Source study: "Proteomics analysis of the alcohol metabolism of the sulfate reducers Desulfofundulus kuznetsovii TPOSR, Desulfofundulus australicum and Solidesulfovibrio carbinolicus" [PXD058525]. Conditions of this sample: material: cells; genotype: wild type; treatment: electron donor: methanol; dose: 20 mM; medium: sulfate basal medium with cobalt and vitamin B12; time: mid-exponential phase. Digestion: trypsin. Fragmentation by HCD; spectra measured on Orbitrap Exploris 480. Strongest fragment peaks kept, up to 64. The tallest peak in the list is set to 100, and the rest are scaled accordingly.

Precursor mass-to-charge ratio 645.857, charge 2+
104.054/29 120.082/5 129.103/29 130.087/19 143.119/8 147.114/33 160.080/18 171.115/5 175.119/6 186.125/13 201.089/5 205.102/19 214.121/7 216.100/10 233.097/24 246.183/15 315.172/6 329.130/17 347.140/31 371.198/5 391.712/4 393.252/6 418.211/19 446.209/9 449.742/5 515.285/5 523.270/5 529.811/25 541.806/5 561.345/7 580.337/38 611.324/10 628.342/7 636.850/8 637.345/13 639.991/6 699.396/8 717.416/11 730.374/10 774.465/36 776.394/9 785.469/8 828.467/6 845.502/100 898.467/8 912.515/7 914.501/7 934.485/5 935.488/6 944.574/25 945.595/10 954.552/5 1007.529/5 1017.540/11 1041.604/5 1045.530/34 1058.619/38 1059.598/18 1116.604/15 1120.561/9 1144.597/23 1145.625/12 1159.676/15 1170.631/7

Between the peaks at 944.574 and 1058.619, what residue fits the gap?
Spacing 114.045 -> asparagine (N), residue mass 114.043.

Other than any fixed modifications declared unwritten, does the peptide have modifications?
No reportable modification.

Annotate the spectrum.
147.11 is y(1) +K, 246.18 is y(2) +V, 393.25 is y(3) +F, 561.35 is y(5) +PA, 774.47 is y(7) +GR, 845.50 is y(8) +A, 944.57 is y(9) +V, 1058.62 is y(10) +N, 529.81 is y(10)^2, 1159.68 is y(11) +T, 580.34 is y(11)^2, 233.10 is b(2) +MT, 347.14 is b(3) +N, 446.21 is b(4) +V, 730.37 is b(7) +AGR, 898.47 is b(9) +PA, 449.74 is b(9)^2, 1045.53 is b(10) +F, 523.27 is b(10)^2, 1144.60 is b(11) +V, 129.10 is y(1)-H2O, 130.09 is y(1)-NH3, 828.47 is y(8)-NH3, 1041.60 is y(10)-NH3, 329.13 is b(3)-H2O, 205.10 is a(2), 418.21 is a(4), 1017.54 is a(10), 1116.60 is a(11), 636.85 is precursor-H2O^2, 637.35 is precursor-NH3^2, 143.12 is int(VA-CO), 171.12 is int(VA), 186.13 is int(NV-CO), 214.12 is int(NV), 216.10 is int(TN), 104.05 is imm(M), 120.08 is imm(F)

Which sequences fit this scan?
MTNVAGRPAFVK
Reliability: confident

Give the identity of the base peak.
m/z: 845.502 | Ion: y(8) | Description: the last 8 residues (AGRPAFVK), charge 1+

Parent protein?
Uncharacterized protein (C3Y92_02085, A0A4P6HH62, Solidesulfovibrio carbinolicus), residues 299 to 310.

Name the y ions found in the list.
y1, y2, y3, y5, y7, y8, y9, y10 and y11.